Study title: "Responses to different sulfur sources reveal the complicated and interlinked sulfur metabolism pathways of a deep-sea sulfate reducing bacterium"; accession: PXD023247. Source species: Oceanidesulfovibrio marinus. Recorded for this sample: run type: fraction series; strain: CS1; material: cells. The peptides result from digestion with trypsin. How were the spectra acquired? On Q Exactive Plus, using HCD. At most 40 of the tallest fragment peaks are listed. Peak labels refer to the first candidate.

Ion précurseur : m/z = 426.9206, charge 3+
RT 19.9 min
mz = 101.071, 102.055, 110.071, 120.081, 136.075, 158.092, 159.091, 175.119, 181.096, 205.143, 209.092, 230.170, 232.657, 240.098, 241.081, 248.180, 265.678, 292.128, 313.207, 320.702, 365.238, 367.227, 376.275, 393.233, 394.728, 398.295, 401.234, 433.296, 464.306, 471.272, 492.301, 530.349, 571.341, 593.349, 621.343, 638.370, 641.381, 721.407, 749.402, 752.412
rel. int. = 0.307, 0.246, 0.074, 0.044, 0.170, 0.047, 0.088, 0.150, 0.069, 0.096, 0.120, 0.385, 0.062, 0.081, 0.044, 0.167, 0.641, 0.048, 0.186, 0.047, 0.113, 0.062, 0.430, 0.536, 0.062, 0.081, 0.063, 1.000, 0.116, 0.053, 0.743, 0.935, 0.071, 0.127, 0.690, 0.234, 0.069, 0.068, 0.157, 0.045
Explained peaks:
y1	376.275
y2	433.296
y3	530.349
y3++	265.678
b1	393.233
b2	492.301
b3	621.343
b4	749.402
y4-NH3	641.381
a1	365.238
a2	464.306
a3	593.349
a4	721.407
imm Q	101.071
imm E	102.055
imm Y	136.075
tag ion	230.170
Call: [+229.1629]-YVEQPGK[+229.1629]
Certainty: confident, 99%
Lower-ranked matches: none
Calculated mass: 1277.7385 Da
Intensity explained: 77%
Bonds covered: 6 of 6
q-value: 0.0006
Neutral mass: 1277.740 Da